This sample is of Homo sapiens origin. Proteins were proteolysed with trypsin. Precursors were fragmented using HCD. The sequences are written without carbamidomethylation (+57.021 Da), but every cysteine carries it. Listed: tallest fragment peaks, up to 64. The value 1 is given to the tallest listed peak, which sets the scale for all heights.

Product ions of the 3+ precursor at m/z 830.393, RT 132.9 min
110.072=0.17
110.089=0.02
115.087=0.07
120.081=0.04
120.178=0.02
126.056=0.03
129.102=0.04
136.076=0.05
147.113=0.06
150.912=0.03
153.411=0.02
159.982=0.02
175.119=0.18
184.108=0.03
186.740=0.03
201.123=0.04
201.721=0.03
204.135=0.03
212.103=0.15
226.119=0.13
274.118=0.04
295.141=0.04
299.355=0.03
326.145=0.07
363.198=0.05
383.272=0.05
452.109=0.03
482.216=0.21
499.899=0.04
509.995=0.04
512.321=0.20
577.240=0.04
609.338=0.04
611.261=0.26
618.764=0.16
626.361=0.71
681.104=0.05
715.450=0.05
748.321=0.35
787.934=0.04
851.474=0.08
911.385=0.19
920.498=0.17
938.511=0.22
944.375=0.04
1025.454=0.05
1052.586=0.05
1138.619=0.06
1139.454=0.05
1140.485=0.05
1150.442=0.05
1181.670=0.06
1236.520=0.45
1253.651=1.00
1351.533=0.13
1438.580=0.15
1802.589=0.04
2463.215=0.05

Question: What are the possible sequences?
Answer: RILENPQSLSDPNNYHEFCR
Probability: 0.99
Other candidates: nothing close

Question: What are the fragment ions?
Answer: 110.072 immonium H, 120.081 immonium F, 136.076 immonium Y, 175.119 y1, 184.108 int. NP-CO, 201.123 int. SL, 212.103 int. NP, 226.119 int. PQ, 326.145 int. PNN, 383.272 b3, 482.216 y3, 512.321 b4, 577.240 int. YHEF, 609.338 b5-NH3, 611.261 y4, 618.764 y9++, 626.361 b5, 748.321 y5, 851.474 b7, 911.385 y6, 920.498 b8-H2O, 938.511 b8, 1138.619 b10, 1139.454 y8, 1236.520 y9, 1253.651 b11, 1351.533 y10, 1438.580 y11